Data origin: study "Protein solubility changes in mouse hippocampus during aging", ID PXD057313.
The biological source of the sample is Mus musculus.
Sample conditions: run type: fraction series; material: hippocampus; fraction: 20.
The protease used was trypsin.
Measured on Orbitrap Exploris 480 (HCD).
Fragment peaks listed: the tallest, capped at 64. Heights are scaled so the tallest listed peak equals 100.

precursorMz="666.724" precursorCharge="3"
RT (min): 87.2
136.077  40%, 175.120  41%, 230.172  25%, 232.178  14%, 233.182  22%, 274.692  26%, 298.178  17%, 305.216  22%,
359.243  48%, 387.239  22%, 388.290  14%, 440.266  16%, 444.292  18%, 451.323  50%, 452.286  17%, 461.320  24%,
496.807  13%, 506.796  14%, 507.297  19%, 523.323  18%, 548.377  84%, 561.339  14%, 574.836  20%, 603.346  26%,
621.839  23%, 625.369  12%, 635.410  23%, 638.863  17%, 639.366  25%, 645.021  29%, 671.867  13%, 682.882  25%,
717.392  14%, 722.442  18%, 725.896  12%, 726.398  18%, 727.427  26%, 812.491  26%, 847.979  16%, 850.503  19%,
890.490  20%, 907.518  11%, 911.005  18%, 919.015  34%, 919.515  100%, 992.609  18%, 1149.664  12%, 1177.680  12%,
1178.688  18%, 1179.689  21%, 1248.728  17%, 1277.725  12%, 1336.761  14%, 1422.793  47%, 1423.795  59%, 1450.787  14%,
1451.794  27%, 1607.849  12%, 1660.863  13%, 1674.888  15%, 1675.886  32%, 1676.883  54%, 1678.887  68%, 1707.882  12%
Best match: [TMTpro]-RPWYIQGASSPK[TMTpro] (99%)
Modified residues: a TMTpro tag on the N-terminus and a TMTpro tag on K12
Formula: C80[13C]14H146N20[15N]4O23
Calculated mass: 1997.1344 Da
Intensity explained: 38%
Measured neutral mass: 1997.150 Da
Stretches of unproven order: P2-Y4, I5-Q6
Ions assigned: y(1) (451.323), y(2) (548.377), y(2)++ (274.692), y(3) (635.410), y(4) (722.442), y(6) (850.503), b(1) (461.320), b(4) (907.518), b(6)++ (574.836), b(7)++ (603.346), b(8)++ (638.863), b(10) (1450.787), b(10)++ (725.896), y(10)-H2O (1422.793), b(3)-NH3 (727.427), b(4)-NH3 (890.490), immonium Y (136.077), cleaved tag (305.216), b(8)++ isotope (639.366), b(10)++ isotope (726.398), y(10)-H2O isotope (1423.795)